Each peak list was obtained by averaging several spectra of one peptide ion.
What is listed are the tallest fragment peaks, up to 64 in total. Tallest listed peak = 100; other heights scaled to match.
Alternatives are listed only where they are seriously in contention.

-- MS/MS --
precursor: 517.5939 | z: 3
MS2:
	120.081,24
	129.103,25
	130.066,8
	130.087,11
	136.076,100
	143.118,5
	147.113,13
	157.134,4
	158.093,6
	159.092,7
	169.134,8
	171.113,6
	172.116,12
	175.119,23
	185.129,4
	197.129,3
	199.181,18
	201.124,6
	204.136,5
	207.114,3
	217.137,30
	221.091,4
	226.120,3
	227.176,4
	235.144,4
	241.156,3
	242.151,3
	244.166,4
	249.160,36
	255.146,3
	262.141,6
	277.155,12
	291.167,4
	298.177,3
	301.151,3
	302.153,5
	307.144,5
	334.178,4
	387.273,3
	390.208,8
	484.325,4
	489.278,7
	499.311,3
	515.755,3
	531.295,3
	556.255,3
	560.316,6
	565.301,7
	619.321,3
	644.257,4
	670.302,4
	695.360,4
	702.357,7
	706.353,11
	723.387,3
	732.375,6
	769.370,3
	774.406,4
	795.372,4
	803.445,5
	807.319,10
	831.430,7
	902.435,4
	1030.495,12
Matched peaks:
147.113	y1 +K
262.141	y2 +D
565.301	y5 +GFV
702.357	y6 +H
902.435	y8 +AE
1030.495	y10 +GA
515.755	y10++
277.155	b2 +YL
129.103	y1-H2O
130.087	y1-NH3
249.160	a2
143.118	IG-CO internal
171.113	IG internal
242.151	IGA internal
302.153	MIG internal
120.081	imm. F
136.076	imm. Y
Possible peptides: {"YLMIGAAEHGFVDK": "high, 99%"}
Formula: C71H107N17O20S | Share of listed intensity explained: 49% | Order taken from the database: Y1-L2, M3-I4, G5-A6, A7-E8, G10-V12

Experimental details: Organism(s): Escherichia coli. Frag. method: HCD.